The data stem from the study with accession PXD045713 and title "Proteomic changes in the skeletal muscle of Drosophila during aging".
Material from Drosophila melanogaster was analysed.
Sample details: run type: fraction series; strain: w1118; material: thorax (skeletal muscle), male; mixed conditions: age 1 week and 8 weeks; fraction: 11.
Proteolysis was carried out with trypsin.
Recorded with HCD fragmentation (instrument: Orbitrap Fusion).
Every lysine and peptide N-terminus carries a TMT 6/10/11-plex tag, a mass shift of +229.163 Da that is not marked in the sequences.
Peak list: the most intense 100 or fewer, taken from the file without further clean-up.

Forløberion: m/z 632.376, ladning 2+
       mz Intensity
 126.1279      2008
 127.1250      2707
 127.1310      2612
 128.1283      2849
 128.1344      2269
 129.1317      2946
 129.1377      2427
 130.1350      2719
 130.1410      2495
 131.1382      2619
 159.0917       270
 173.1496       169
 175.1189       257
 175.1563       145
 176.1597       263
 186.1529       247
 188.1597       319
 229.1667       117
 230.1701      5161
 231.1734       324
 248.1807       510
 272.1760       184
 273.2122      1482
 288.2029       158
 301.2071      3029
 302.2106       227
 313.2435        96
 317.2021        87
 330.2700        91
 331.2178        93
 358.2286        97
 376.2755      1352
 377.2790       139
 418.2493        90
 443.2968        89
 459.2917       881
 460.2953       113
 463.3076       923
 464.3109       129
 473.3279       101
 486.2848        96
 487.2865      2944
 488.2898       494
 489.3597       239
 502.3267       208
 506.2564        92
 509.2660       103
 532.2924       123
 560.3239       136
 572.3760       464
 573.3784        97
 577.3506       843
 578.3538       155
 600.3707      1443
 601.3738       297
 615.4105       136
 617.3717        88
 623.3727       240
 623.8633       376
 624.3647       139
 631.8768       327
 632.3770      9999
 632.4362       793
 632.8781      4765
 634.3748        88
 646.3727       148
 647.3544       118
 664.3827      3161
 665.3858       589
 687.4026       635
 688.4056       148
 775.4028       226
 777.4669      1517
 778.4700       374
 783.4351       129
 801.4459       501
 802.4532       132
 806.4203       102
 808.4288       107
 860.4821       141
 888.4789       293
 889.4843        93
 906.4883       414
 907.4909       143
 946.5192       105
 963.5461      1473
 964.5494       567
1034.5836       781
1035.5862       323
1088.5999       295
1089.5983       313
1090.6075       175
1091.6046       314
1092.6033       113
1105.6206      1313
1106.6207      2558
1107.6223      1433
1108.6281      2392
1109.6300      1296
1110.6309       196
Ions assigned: y1 +K = 376.28, y2 +S = 463.31, y3 +N = 577.35, y4 +S = 664.38, y5 +I = 777.47, y6 +W = 963.55, b1 +A = 301.21, b2 +W = 487.29, b3 +I = 600.37, b4 +S = 687.40, b5 +N = 801.45, b6 +S = 888.48, y3-NH3 = 560.32, y4-H2O = 646.37, y4-NH3 = 647.35, y6-NH3 = 946.52, b5-H2O = 783.44, a1 = 273.21, a2 = 459.29, a3 = 572.38, a6 = 860.48, parent-H2O²⁺ = 623.37, parent-NH3²⁺ = 623.86, parent²⁺ = 632.38, imm(W) = 159.09, whole tag = 230.17, tag reporter = 126.13, tag reporter = 127.13, tag reporter = 127.13, tag reporter = 128.13, tag reporter = 128.13, tag reporter = 129.13, tag reporter = 129.14, tag reporter = 130.14, tag reporter = 130.14, tag reporter = 131.14, whole tag isotope = 231.17, b1 isotope = 302.21, y1 isotope = 377.28, a2 isotope = 460.30, y2 isotope = 464.31, b2 isotope = 488.29, a3 isotope = 573.38, y3 isotope = 578.35, b3 isotope = 601.37, parent-NH3²⁺ isotope = 624.36, parent²⁺ isotope = 632.88, y4 isotope = 665.39, b4 isotope = 688.41, y5 isotope = 778.47, b5 isotope = 802.45, b6 isotope = 889.48, y6 isotope = 964.55
Peptide: AWISNSK
Match confidence: 0.99
Calculated mass: 1262.7389 Da; Share of listed intensity explained: 80%; Bonds covered: 6 of 6; Neutral mass: 1262.737 Da